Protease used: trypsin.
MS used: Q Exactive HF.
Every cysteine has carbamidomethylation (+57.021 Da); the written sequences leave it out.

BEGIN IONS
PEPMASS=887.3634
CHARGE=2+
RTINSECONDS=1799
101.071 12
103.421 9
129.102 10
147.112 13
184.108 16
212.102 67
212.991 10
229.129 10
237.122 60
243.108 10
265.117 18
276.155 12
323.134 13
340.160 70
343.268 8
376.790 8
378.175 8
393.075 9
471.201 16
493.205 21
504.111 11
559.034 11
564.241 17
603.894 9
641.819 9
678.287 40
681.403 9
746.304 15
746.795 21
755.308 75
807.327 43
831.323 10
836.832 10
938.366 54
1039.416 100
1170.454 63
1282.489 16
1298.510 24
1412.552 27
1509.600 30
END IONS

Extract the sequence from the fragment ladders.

Charge 2+ and m/z 887.3634 put the neutral mass of the precursor at 1772.712 Da.

Start at 19.018 (water plus a proton) and follow the y series from the C-terminus:
y1 147.112: +128.094 = K
y2 276.155: +129.043 = E
y4 493.205: +217.050 = possibly C(+57.02) + G
y5 564.241: +71.036 = A
y6 678.287: +114.046 = N
y7 807.327: +129.040 = E
y8 938.366: +131.039 = M
y9 1039.416: +101.050 = T
y10 1170.454: +131.038 = M
y11 1298.510: +128.056 = Q
y12 1412.552: +114.042 = N
y13 1509.600: +97.048 = P
What is left from the last y ion to MH+: 264.12 = possibly T + Y

From these steps alone: <264.12>PNQMTMENA<217.050>EK.

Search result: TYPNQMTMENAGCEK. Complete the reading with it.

Gap 264.12 -> TY (264.111)
Gap 217.050 -> GC(+57.02) (217.052)
The peptide's calculated mass is 1772.717 Da.

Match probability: 0.99
Fragment ions:
  147.112 y1
  276.155 y2
  493.205 y4
  564.241 y5
  678.287 y6
  807.327 y7
  938.366 y8
  1039.416 y9
  1170.454 y10
  1298.510 y11
  1412.552 y12
  1509.600 y13
  755.308 y13^2
  836.832 y14^2
  265.117 b2
  129.102 y1-H2O
  746.304 y13-H2O^2
  746.795 y13-NH3^2
  237.122 a2
  184.108 internal PN-CO
  212.102 internal PN
  243.108 internal NQ
  340.160 internal PNQ
  471.201 internal PNQM
  101.071 Q immonium